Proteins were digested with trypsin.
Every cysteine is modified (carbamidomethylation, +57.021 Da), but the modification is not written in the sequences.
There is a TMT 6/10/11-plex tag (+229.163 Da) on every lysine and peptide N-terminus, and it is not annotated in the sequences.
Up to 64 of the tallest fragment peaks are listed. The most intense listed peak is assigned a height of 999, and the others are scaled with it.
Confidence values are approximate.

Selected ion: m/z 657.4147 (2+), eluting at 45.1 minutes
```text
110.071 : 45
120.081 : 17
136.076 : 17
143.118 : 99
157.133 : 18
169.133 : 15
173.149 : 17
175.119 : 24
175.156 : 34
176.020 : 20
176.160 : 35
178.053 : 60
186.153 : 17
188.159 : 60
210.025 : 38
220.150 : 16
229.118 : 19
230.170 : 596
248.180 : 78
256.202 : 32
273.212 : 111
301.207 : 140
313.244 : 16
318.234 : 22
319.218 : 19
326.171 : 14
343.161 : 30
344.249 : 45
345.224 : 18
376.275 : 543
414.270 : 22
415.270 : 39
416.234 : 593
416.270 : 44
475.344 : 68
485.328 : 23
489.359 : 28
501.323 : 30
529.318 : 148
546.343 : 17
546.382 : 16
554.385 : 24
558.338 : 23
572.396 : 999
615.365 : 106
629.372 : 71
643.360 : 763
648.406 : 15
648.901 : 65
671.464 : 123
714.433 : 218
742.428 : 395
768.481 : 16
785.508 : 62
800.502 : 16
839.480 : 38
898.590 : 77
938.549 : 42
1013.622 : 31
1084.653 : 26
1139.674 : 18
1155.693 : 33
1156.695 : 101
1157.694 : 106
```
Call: ADLNVPVK (prob. 0.99)
Calculated monoisotopic mass: 1312.8120 Da
Precursor error: +2.1 ppm
Bond coverage: 7 of 7
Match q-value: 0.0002
Neutral mass: 1312.815 Da
Residues the ladder does not order: none
Assignments: 229.118 -> internal DL, 230.170 -> intact tag, 273.212 -> a(1), 301.207 -> b(1), 343.161 -> internal DLN, 376.275 -> y(1), 416.234 -> b(2), 475.344 -> y(2), 501.323 -> a(3), 529.318 -> b(3), 554.385 -> y(3)-H2O, 572.396 -> y(3), 615.365 -> a(4), 643.360 -> b(4), 648.406 -> p-H2O++, 648.901 -> p-NH3++, 671.464 -> y(4), 714.433 -> a(5), 742.428 -> b(5), 768.481 -> y(5)-NH3, 785.508 -> y(5), 839.480 -> b(6), 898.590 -> y(6), 938.549 -> b(7), 1013.622 -> y(7)